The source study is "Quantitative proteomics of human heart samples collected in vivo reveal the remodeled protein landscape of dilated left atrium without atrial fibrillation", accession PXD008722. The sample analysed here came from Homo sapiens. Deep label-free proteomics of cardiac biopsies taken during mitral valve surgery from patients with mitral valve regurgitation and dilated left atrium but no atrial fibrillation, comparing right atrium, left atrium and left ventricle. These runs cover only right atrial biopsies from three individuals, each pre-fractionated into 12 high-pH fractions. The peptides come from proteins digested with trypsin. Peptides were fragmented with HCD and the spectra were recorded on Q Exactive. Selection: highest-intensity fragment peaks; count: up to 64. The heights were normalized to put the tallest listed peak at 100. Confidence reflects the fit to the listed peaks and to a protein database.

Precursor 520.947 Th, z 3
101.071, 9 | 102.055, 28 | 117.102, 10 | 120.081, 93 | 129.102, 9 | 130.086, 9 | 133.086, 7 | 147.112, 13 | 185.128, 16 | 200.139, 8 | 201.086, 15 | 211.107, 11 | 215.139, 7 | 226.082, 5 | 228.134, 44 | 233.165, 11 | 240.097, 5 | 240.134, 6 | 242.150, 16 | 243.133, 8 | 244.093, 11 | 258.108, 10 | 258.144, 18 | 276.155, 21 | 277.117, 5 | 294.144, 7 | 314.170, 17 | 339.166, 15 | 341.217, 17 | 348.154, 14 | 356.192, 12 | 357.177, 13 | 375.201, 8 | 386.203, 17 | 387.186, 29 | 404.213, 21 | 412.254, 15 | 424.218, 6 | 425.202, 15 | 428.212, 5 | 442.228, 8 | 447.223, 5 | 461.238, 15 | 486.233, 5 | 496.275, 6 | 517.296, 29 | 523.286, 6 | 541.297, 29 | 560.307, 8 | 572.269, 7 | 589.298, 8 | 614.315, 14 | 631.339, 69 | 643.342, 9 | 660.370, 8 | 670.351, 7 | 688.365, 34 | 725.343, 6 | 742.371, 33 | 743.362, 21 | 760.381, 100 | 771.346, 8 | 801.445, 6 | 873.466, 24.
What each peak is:
- 760.381: y6
- 120.081: F immonium
- 631.339: y5
- 228.134: b2
- 688.365: b6
- 742.371: y6-H2O
- 541.297: b5
- 387.186: y3-NH3
- 517.296: y4
- 102.055: E immonium
- 873.466: y7
- 743.362: y6-NH3
- 276.155: y2
- 404.213: y3
- 258.144: y2-H2O
- 386.203: y3-H2O
- 341.217: b3
- 314.170: internal LAE
- 185.128: internal LA
- 242.150: internal QL
- 339.166: internal LEN-H2O
- 461.238: internal LAEF
- 201.086: internal AE
- 412.254: b4
- 348.154: internal AEF
- 614.315: y5-NH3
- 357.177: internal LEN
- 147.112: y1
- 356.192: internal NLQ
- 211.107: b2-NH3
- 244.093: internal EN
- 258.108: internal QE
- 101.071: Q immonium
- 129.102: y1-H2O
- 130.086: y1-NH3
- 442.228: internal QLAE
- 660.370: a6
- 200.139: a2
- 243.133: internal LE
- 215.139: internal LE-CO
- 670.351: b6-H2O
- 801.445: b7
- 523.286: b5-H2O
- 277.117: internal EF
- 240.097: internal QE-H2O
- 226.082: internal EN-H2O
Top hit: VQLAEFLENLQEK - 99%
PTMs: none
Elemental formula: C70H113N17O23
Monoisotopic mass: 1559.8195 Da
Matched intensity: 87%
Bonds covered: 11 of 12
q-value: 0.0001
Taxon: Homo sapiens
Neutral mass: 1559.819 Da
Stretches of unproven order: V1-Q2